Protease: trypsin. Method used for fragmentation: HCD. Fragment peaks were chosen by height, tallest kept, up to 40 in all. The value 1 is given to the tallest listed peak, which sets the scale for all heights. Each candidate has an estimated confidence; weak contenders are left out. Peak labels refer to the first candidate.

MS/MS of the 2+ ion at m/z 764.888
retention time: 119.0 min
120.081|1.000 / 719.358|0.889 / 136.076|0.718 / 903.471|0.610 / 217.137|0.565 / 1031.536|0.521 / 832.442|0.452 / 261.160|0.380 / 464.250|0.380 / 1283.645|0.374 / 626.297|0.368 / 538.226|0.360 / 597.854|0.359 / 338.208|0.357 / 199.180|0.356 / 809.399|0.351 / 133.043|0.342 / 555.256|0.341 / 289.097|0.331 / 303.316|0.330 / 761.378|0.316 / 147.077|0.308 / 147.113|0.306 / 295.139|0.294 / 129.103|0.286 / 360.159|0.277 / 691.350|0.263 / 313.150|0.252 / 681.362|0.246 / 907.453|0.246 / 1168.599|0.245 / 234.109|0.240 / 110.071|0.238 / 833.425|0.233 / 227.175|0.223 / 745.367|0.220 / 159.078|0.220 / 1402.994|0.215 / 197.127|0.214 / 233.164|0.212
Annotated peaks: {"147.11": "y1 +K", "719.36": "y7", "832.44": "y8 +I", "903.47": "y9 +A", "1031.54": "y11 +GA", "338.21": "b3 +(-17.03)-QLL", "555.26": "b5 +C(+57.02)G", "626.30": "b6 +A", "129.10": "y1-H2O", "197.13": "a2", "289.10": "internal C(+57.02)GA", "133.04": "C(cam) immonium"}
Peptide call: (-17.03)-QLLC(+57.02)GAAIGTIDADK (confidence 99%)
PTMs: cyclisation to pyroglutamate on the N-terminus and carbamidomethylation on C4
Calculated monoisotopic mass: 1527.7603 Da
Backbone bonds with an ion: 7 of 14
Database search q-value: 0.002
Measured neutral mass: 1527.761 Da